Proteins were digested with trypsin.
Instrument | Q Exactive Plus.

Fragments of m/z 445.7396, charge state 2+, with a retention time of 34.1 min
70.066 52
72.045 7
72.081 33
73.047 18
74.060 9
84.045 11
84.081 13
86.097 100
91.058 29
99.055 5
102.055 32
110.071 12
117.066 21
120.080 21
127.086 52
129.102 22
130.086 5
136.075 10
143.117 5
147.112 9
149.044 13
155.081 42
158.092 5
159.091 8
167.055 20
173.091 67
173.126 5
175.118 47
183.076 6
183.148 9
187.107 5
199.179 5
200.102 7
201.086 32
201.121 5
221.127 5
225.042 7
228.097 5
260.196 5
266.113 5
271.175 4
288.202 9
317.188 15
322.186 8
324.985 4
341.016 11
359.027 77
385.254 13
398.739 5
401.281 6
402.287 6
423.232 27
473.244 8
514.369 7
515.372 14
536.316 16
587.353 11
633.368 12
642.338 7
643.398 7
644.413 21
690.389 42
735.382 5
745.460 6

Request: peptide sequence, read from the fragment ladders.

The neutral mass of the precursor (m/z 445.7396, 2+) is 889.465 Da.

y ladder from the C-terminus, baseline water + proton = 19.018:
y1 175.118: +156.100 = R
y2 322.186: +147.068 = F
y3 423.232: +101.046 = T
y4 536.316: +113.084 = L/I
y5 633.368: +97.052 = P
y6 690.389: +57.021 = G
From: last y ion; to: whole peptide (MH+); difference: 200.08 = a gap consistent with A + E

What the steps support is (200.08 Da)GPLTFR; they leave the rest open. Mass does not tell L from I, so L stands for either.

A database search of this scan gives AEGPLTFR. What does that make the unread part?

- AE: calculated 200.080, observed 200.08
Whole peptide: calculated 889.466 Da, measured 889.465.

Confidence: 99%
Peaks accounted for:
mz,ion
86.097,imm(L/I)
173.091,a2
70.066,imm(P)
127.086,int(GP-CO)
175.118,y1
155.081,int(GP)
690.389,y6
102.055,imm(E)
201.086,b2
423.232,y3
120.080,imm(F)
536.316,y4
317.188,y5++
633.368,y5
84.045,imm(E-H2O)
74.060,imm(T)
322.186,y2
183.076,b2-H2O
158.092,y1-NH3